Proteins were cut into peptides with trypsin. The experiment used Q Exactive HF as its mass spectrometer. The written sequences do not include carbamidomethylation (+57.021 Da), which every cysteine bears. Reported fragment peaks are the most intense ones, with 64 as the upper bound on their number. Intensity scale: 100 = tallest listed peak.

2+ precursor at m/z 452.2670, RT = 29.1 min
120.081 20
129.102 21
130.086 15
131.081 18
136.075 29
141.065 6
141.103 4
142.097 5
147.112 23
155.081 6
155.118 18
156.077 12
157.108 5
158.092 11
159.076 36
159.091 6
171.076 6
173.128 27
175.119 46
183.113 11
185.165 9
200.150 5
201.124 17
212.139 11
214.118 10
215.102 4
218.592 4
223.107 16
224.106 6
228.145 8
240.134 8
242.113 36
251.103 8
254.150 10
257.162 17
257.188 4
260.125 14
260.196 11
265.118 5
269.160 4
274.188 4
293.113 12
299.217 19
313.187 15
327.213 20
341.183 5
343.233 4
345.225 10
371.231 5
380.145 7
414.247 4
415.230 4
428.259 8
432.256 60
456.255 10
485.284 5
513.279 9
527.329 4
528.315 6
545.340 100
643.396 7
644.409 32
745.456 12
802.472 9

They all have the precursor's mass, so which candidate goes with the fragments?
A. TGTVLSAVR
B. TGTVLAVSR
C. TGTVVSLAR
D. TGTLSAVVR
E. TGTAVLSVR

Choice A, TGTVLSAVR.

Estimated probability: 99%
Annotated peaks: y5 = 545.340, y4 = 432.256, y1 = 175.119, b2 = 159.076, b3-H2O = 242.113, y6 = 644.409, int TV-CO = 173.128, y3-H2O = 327.213, a2 = 131.081, int TV = 201.124, y2-NH3 = 257.162, b3 = 260.125, y7 = 745.456, int TV-H2O = 183.113, y1-NH3 = 158.092, y3 = 345.225, y8 = 802.472, b2-H2O = 141.065, y5-NH3 = 528.315, y1-H2O = 157.108, b4-H2O = 341.183, int GTVL = 371.231, y2 = 274.188, y4-NH3 = 415.230, y4-H2O = 414.247, y5-H2O = 527.329